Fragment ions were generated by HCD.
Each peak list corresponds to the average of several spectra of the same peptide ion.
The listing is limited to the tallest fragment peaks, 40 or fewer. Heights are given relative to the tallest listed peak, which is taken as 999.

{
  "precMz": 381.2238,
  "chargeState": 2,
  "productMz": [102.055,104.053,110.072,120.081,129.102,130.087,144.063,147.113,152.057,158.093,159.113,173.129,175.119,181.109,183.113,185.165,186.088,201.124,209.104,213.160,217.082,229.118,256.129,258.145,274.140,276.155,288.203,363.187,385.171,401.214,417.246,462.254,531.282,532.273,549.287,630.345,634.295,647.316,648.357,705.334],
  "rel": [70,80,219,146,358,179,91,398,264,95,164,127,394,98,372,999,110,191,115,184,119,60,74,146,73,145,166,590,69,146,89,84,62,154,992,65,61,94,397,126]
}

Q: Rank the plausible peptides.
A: IVSVSEK (prob. 99%)

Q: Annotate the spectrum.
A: 102.06 Imm-E, 129.10 y1-H2O, 130.09 y1-NH3, 147.11 y1, 185.17 a2, 213.16 b2, 217.08 internal SE, 256.13 internal SVS-H2O, 258.15 y2-H2O, 274.14 internal SVS, 276.16 y2, 363.19 y3, 462.25 y4, 531.28 y5-H2O, 549.29 y5, 630.35 y6-H2O, 648.36 y6

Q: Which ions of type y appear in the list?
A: y1, y2, y3, y4, y5 and y6.

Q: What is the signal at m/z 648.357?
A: The ion observed at m/z 648.357 is y6. It represents the last 6 residues (VSVSEK), charge 1+.

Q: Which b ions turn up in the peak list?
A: b2.